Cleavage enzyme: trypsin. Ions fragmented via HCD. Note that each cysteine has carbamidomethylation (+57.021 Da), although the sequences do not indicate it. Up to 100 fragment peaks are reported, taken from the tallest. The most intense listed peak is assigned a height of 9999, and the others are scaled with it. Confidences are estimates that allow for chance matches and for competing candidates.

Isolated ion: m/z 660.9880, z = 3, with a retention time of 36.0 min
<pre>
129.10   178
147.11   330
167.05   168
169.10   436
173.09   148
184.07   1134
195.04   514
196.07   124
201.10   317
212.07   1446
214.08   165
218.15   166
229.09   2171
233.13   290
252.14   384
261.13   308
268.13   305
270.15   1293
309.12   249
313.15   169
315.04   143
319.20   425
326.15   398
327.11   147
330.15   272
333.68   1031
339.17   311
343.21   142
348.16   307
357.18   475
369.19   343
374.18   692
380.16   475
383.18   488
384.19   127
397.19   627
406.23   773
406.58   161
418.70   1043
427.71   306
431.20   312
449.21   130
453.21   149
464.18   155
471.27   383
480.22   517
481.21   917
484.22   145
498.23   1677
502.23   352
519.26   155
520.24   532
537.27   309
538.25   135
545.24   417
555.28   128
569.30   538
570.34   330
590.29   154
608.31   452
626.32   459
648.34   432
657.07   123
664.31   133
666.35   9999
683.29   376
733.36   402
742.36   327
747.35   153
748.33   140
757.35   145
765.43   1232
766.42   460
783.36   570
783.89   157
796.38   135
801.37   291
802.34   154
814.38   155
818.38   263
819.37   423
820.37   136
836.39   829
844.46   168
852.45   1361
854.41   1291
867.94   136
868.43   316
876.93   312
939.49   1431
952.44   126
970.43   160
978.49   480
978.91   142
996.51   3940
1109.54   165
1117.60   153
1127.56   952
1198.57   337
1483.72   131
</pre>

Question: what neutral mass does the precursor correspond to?
In daltons, 1979.942, from (m/z − 1.00728) × 3.

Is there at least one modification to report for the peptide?
Negative.

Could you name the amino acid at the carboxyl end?
K = lysine.

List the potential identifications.
NNPATPSTAMGSSVPYSTAK
Reliability: 0.99
Could also be: none

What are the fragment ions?
y1-H2O at 129.10, y1 at 147.11, int. PA at 169.10, int. AT at 173.09, a2 at 201.10, b2-NH3 at 212.07, y2 at 218.15, b2 at 229.09, int. PY-CO at 233.13, int. PAT-H2O at 252.14, int. PY at 261.13, int. PAT at 270.15, b3-NH3 at 309.12, y3 at 319.20, b3 at 326.15, int. PYS-H2O at 330.15, y6++ at 333.68, int. PYS at 348.16, int. ATPS at 357.18, b4-NH3 at 380.16, int. NPAT at 384.19, b4 at 397.19, y4 at 406.23, int. PYST at 449.21, b5-H2O at 480.22, b5-NH3 at 481.21, b5 at 498.23, int. PSTAMG at 545.24, int. PATPST at 555.28, y5 at 569.30, y6-H2O at 648.34, b7-H2O at 664.31, y6 at 666.35, y15-H2O++ at 733.36, y15++ at 742.36, y16-H2O++ at 783.89, b9-H2O at 836.39, y8 at 852.45, b9 at 854.41, y18++ at 876.93, y9 at 939.49, y10-H2O at 978.49, y10 at 996.51, y11-H2O at 1109.54, y11 at 1127.56, y15 at 1483.72